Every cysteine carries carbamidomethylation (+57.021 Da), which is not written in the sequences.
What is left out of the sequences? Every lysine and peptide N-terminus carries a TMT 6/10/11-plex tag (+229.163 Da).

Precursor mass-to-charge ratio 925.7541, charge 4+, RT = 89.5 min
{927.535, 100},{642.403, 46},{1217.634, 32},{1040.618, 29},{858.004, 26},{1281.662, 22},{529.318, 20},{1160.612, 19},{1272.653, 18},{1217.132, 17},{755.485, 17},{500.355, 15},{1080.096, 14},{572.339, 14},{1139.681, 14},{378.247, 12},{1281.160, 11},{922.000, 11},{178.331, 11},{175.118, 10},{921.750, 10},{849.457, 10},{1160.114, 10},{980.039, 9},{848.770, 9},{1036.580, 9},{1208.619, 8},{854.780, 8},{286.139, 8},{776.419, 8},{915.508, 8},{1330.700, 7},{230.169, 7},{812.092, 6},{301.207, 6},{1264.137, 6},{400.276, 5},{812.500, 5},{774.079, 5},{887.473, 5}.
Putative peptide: AVELLGDIVQNCSLEDSQIEKERDVILR (prob. 99%)
Mods: only the fixed ones
Chemical formula: C153[13C]8H273N41[15N]2O53S
Calculated mass: 3698.9919 Da
Precursor mass error: -1.2 ppm
Bond coverage: 17 of 27
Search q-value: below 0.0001
From protein: Cytochrome b-c1 complex subunit 1, mitochondrial (UQCRC1, P31930)
Fragment ions: b7 at 927.535, b4 at 642.403, y18^2 iso1 at 1217.634, b8 at 1040.618, y12^2 at 858.004, y19^2 iso1 at 1281.662, b3 at 529.318, y17^2 iso1 at 1160.612, y19-17^2 at 1272.653, y18^2 at 1217.132, b5 at 755.485, y4 at 500.355, y16^2 at 1080.096, y12^3 at 572.339, b9 at 1139.681, y19^2 at 1281.160, y1 at 175.118, y17^2 at 1160.114, y14^2 at 980.039, y15^2 at 1036.580, y18-17^2 at 1208.619, internal LGD at 286.139, y20^2 at 1330.700, cleaved tag at 230.169, b1 at 301.207, b2 at 400.276, b6 at 812.500, y20^3 at 887.473

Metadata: This one is from Homo sapiens. The sample: material: cultured cells. Proteolysis was carried out with trypsin. Spectra were recorded on Orbitrap Fusion Lumos using HCD fragmentation.